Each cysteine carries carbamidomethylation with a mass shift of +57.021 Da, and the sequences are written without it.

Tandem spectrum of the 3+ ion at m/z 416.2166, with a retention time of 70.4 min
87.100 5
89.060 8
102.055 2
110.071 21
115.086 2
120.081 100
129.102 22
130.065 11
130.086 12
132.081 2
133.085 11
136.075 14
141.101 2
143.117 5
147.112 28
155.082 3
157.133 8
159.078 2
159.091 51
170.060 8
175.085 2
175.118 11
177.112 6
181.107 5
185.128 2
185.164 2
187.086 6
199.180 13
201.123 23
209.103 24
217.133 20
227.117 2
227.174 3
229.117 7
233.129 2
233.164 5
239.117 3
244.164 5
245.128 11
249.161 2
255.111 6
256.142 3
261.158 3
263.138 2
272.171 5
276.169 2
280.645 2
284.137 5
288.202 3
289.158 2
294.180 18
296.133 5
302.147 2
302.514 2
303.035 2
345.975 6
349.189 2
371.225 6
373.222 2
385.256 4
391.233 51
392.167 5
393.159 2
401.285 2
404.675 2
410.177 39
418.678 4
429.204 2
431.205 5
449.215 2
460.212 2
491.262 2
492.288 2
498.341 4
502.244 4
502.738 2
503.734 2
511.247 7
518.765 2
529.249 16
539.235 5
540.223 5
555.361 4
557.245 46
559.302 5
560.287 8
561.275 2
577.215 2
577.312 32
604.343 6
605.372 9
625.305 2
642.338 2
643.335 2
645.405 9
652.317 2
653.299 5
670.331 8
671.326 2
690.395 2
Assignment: HASNFLWPFK (confidence 0.99)
PTMs: none
Chemical formula: C62H83N15O13
Error: -1.2 ppm
Intensity explained: 67%
Backbone bonds with an ion: 8 of 9
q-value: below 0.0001
Neutral mass: 1245.628 Da
Residues whose order the peaks leave open: H1-A2
Assigned peaks: 110.071 imm(H) | 120.081 imm(F) | 129.102 y1-H2O | 130.086 y1-NH3 | 147.112 y1 | 159.091 imm(W) | 181.107 a2 | 209.103 b2 | 217.133 internal-PF-CO | 233.164 internal-FL-CO | 245.128 internal-PF | 256.142 internal-WP-CO | 261.158 internal-FL | 276.169 y2-H2O | 280.645 y4-NH3++ | 284.137 internal-WP | 289.158 y4++ | 294.180 y2 | 296.133 b3 | 373.222 y3-H2O | 391.233 y3 | 392.167 b4-H2O | 410.177 b4 | 431.205 internal-WPF | 529.249 a5 | 539.235 b5-H2O | 540.223 b5-NH3 | 557.245 b5 | 559.302 y4-H2O | 560.287 y4-NH3 | 577.312 y4 | 642.338 a6 | 652.317 b6-H2O | 653.299 b6-NH3 | 670.331 b6 | 690.395 y5

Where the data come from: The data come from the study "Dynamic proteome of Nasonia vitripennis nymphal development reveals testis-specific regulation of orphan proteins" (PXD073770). The sample material stems from Nasonia vitripennis. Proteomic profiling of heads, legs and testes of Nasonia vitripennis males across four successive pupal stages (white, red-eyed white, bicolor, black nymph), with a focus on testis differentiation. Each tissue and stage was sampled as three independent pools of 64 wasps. The digestion used trypsin. Instrument: Q Exactive HF.